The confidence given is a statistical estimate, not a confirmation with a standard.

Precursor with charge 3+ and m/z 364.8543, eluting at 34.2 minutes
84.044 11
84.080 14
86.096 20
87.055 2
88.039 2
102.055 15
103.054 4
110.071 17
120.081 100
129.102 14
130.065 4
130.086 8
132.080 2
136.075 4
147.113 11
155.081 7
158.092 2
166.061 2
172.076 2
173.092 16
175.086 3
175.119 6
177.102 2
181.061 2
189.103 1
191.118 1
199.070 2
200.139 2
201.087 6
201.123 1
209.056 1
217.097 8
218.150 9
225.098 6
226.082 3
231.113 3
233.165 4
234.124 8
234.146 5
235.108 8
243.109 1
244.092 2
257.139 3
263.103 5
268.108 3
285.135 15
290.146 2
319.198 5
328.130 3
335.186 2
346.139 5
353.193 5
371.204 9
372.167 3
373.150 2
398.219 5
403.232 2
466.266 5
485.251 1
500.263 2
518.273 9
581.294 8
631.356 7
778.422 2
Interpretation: AENFLFHSK
Reliability: 99%
Molecular formula: C51H73N13O14 | Monoisotopic mass: 1091.5400 Da | Share of listed intensity explained: 71% | Cleavages seen: 7 of 8 | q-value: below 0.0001 | Protein's organism: Toxoplasma gondii | Precursor neutral mass: 1091.541 Da
Peaks accounted for:
84.044	immonium E-H2O
84.080	immonium K-NH3
86.096	immonium L/I
87.055	immonium N
102.055	immonium E
110.071	immonium H
120.081	immonium F
129.102	y1-H2O+
130.086	y1-NH3+
147.113	y1+
173.092	a2+
177.102	y3-H2O++
201.087	b2+
225.098	int. HS
226.082	int. EN-H2O
234.146	y2+
244.092	int. EN
257.139	int. FH-CO
285.135	int. FH
353.193	y3-H2O+
371.204	y3+
372.167	int. FHS
398.219	int. LFH
485.251	int. LFHS
500.263	y4-H2O+
518.273	y4+
631.356	y5+
778.422	y6+

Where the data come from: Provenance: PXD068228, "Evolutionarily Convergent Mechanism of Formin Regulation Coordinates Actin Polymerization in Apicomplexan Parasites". Sampled organism(s): Toxoplasma gondii ME49. The proteins had been digested by trypsin. Acquisition was done on Orbitrap Eclipse.